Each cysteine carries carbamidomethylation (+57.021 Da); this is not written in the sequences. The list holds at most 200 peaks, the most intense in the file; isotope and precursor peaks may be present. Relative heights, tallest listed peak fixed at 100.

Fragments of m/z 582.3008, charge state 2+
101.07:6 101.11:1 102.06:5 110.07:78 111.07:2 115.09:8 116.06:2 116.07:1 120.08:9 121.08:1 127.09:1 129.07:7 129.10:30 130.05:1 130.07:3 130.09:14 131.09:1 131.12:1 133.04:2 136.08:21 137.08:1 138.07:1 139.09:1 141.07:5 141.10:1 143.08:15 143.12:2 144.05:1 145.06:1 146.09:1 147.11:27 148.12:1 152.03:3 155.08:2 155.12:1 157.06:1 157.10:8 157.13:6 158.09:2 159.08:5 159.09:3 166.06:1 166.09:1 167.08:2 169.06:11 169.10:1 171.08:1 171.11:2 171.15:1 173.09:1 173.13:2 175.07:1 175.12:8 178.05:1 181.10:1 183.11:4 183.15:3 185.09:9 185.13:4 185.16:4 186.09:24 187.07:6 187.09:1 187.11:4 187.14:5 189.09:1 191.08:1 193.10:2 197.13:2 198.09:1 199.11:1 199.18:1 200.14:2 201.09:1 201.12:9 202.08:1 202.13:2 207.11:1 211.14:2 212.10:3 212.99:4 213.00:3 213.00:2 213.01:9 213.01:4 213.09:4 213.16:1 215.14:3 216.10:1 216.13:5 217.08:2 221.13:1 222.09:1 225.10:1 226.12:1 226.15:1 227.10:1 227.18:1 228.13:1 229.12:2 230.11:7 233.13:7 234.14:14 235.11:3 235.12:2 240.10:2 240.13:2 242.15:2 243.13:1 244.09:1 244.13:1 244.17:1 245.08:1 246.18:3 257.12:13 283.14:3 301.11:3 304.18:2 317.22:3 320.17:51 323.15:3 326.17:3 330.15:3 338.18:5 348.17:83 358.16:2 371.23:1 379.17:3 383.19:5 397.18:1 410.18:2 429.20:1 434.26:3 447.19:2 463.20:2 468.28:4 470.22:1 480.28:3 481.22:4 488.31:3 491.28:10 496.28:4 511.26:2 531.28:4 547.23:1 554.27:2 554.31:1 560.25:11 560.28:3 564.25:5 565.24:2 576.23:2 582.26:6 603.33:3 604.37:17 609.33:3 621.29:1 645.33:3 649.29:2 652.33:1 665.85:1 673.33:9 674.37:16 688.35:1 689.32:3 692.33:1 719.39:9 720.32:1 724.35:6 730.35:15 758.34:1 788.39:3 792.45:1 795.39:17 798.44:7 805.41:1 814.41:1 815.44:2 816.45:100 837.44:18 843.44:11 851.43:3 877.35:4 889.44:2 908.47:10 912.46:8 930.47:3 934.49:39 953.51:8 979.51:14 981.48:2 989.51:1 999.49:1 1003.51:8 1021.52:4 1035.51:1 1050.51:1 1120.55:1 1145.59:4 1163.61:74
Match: AASPYADELVK 99%
Elemental formula: C52H82N12O18; Precursor error: +0.0 ppm; Explained intensity: 19%; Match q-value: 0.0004; Precursor neutral mass: 1162.587 Da; Order not fixed by the main ion series: E8-L9
Identified fragments: 101.11 immonium K, 102.06 immonium E, 115.09 a2, 129.10 y1-H2O, 130.09 y1-NH3, 131.09 y1-NH3+i, 136.08 immonium Y, 137.08 immonium Y+i, 143.08 b2, 147.11 y1, 148.12 y1+i, 212.10 b3-H2O, 230.11 b3, 246.18 y2, 488.31 y4, 511.26 y9²⁺, 603.33 y5, 674.37 y6, 837.44 y7, 934.49 y8, 1003.51 y9-H2O, 1021.52 y9

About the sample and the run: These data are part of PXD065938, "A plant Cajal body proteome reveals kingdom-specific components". Taxon: Nicotiana benthamiana. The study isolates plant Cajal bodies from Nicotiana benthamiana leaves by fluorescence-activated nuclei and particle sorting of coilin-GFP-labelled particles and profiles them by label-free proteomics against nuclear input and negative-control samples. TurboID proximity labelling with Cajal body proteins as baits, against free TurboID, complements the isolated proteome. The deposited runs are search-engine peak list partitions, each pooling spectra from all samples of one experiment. Conditions of this sample: material: leaf; extract: streptavidin-enriched biotinylated proteins; treatment: biotin labelling; method: Q Exactive HF, top7; pooled peak list. Cleavage enzyme: trypsin. Charge deconvolution was applied to those fragments whose charge was readable.